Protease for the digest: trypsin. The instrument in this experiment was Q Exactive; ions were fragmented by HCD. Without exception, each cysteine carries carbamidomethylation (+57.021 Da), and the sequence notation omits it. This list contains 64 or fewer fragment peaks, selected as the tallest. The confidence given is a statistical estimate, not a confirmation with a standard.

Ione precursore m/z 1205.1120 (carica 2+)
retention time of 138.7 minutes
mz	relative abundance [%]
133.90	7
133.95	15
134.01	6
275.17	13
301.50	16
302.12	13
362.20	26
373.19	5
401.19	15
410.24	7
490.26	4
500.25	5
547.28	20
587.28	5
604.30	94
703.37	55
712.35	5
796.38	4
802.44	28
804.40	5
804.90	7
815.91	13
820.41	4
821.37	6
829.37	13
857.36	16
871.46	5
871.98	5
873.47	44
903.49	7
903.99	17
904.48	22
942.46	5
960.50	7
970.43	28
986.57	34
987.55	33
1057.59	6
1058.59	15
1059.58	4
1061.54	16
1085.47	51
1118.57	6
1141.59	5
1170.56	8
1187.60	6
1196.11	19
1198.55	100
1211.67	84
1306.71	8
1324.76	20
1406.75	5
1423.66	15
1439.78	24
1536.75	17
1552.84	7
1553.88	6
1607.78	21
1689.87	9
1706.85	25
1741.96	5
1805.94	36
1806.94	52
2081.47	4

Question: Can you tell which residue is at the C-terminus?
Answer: K, lysine.

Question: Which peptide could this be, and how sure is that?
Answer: SSIGQSCHLDLPQIAVVGGQSAGK (near certain)

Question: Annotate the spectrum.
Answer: 1198.55: b11, 604.30: y7, 1211.67: y13, 703.37: y8, 1806.94: b17+i, 1085.47: b10, 873.47: y10, 1805.94: b17, 986.57: y11, 970.43: b9, 802.44: y9, 362.20: y4, 1706.85: b16, 1439.78: y15, 1607.78: b15, 547.28: y6, 1324.76: y14, 1196.11: parent-H2O²⁺, 1536.75: b14, 1061.54: y21²⁺, 857.36: b8, 1423.66: b13, 275.17: y3, 1170.56: a11, 410.24: internal PQIA, 804.90: b15²⁺+i, 587.28: y7-NH3, 804.40: b15²⁺, 490.26: y5

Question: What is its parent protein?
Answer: Dynamin-2 (DNM2, P50570, Homo sapiens), residues 21 to 44; the same sequence is also encoded elsewhere (other genes: 12).

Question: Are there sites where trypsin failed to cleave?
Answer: Missed cleavages: none.